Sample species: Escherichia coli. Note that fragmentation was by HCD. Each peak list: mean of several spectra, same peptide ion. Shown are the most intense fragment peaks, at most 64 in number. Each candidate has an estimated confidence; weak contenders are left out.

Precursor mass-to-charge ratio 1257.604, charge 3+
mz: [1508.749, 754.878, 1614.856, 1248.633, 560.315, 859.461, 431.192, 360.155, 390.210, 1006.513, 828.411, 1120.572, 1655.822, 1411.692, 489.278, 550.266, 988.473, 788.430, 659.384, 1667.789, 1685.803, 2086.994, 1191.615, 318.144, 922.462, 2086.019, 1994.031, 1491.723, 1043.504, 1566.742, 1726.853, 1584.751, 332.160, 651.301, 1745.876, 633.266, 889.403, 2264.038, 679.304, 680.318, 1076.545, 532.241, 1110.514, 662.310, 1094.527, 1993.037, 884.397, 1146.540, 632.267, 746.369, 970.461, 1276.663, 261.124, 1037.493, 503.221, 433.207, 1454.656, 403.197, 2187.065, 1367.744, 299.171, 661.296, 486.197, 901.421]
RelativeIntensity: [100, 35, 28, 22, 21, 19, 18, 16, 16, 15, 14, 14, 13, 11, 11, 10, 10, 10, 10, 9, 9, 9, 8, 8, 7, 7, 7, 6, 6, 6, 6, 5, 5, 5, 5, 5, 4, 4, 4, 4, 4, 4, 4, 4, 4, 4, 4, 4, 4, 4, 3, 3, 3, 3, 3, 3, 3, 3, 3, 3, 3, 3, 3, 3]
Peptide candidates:
1. GETGTGFGSLVGTGSYITPDFAFPYGANFAEVAVNTR	90%
PTMs: none
Chemical formula: C171H248N42O55
Monoisotopic mass: 3769.7900 Da
Matched intensity: 74%
Backbone bonds with an ion: 15 of 36
Taxon: Escherichia coli
Annotation: y3 +NTR 390.210, y4 +V 489.278, y5 +A 560.315, y6 +V 659.384, y7 +E 788.430, y8 +A 859.461, y10 +NF 1120.572, y11 +A 1191.615, y12 +G 1248.633, y13 +Y 1411.692, y14 +P 1508.749, y14++ 754.878, y15 +F 1655.822, y15++ 828.411, y16 +A 1726.853, y19 +PDF 2086.019, y19++ 1043.504, y20 +T 2187.065, b17 1584.751, b18 +T 1685.803, y14-NH3 1491.723, y14-NH3++ 746.369, b7-H2O 632.267, b10-H2O 889.403, b11-H2O 988.473, b13-H2O 1146.540, b17-H2O 1566.742, b18-H2O 1667.789, PY internal 261.124, PYG internal 318.144, PDF internal 360.155, PDFA internal 431.192, PYGAN internal 503.221, y19 isotope 2086.994